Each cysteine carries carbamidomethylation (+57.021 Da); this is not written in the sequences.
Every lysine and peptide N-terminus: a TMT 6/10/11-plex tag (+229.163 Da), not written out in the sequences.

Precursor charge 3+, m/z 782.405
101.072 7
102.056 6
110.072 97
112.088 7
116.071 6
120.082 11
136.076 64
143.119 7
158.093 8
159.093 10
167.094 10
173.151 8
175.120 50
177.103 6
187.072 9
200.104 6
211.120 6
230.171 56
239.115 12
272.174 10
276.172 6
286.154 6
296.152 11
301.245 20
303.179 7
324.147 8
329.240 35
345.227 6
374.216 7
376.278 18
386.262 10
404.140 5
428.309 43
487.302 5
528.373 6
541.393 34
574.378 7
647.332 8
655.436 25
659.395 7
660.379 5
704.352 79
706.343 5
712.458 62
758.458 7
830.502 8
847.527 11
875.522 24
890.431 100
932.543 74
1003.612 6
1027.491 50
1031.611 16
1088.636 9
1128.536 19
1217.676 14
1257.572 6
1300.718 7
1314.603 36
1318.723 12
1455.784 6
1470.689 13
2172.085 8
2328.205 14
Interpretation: VVLNGYGVGETHWGCLAQR (prob. 99%)
Modified residues: only the fixed ones
Formula: C101[13C]4H162N29[15N]O29S
Backbone bonds with an ion: 18 of 18
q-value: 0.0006
Organism: Cupriavidus necator
Order not shown by the fragments: none
Marked peaks: imm Q (101.072), imm E (102.056), imm H (110.072), imm R-NH3 (112.088), imm Y (136.076), y1-NH3 (158.093), imm W (159.093), y1 (175.120), int. GE (187.072), int. AQ (200.104), int. TH-CO (211.120), intact tag (230.171), int. TH (239.115), y2-NH3 (286.154), int. HW-CO (296.152), a1 (301.245), y2 (303.179), int. HW (324.147), b1 (329.240), y3 (374.216), int. WGC (404.140), b2 (428.309), y4 (487.302), b3 (541.393), y5 (647.332), b4 (655.436), y6 (704.352), b5 (712.458), a6 (847.527), b6 (875.522), y7 (890.431), b7 (932.543), a8 (1003.612), y8 (1027.491), b8 (1031.611), b9 (1088.636), y9 (1128.536), b10 (1217.676), y10 (1257.572), b11-H2O (1300.718), y11 (1314.603), b11 (1318.723), b12 (1455.784), y13 (1470.689)

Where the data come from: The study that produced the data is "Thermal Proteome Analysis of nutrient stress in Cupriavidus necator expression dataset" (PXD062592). The biological source of the sample is Cupriavidus necator H16. Recorded for this sample: strain: H16; material: cells. The enzyme used for digestion was trypsin. The instrument in this experiment was Q Exactive. Processing: isotope clusters collapsed and converted to charge 1; other peaks left as measured.